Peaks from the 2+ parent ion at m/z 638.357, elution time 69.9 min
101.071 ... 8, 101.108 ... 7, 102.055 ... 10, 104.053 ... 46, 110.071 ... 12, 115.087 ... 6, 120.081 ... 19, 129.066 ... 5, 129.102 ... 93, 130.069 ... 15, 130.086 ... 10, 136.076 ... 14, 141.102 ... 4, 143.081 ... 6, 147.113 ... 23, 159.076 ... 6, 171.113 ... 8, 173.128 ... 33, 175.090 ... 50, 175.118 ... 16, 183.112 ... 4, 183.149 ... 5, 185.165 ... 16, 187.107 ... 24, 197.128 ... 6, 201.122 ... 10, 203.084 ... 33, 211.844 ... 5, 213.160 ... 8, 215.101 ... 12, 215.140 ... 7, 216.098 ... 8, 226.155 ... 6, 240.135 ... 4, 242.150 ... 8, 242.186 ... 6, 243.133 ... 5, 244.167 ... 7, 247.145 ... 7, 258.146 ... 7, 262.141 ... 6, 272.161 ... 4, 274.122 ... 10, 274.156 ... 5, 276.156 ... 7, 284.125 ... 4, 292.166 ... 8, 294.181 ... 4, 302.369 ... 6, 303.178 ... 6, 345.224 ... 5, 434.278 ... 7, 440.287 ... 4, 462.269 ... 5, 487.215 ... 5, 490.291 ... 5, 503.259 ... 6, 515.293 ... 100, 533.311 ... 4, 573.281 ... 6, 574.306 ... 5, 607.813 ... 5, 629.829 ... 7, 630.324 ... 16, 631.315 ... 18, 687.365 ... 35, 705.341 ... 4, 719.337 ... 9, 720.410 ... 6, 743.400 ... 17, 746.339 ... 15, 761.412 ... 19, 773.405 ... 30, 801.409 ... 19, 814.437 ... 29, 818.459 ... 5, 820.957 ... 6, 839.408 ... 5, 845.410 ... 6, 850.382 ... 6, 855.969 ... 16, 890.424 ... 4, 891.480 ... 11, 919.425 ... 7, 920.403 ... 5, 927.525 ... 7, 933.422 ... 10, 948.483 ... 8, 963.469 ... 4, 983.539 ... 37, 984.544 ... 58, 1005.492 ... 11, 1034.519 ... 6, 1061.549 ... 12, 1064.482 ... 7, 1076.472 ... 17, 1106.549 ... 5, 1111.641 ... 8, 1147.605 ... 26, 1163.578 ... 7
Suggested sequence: KYGLALDPVSGR, probability 0.99
Chemical formula: C57H94N16O17 | Calculated mass: 1274.6983 Da | Share of listed intensity explained: 27% | Cleavages seen: 8 of 11 | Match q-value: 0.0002 | Protein match: Protein bassoon (Bsn, O88737) | Protein positions: 1698-1709 | Organism: Mus musculus | Order not shown by the fragments: P8-G11
Ions assigned:
101.108: a1
136.076: Y immonium
175.118: y1
242.150: GLA internal
274.156: b2-H2O
292.166: b2
434.278: a4
462.269: b4
515.293: y5
533.311: b5
574.306: y11(2+)
629.829: prec-NH3(2+)
630.324: y6
743.400: y7
761.412: b7
814.437: y8
927.525: y9
984.544: y10
1147.605: y11

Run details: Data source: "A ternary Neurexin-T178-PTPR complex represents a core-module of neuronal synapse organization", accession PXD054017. Species listed for the study: Mus musculus and Rattus norvegicus. Protease used: trypsin. The method of fragmentation was HCD.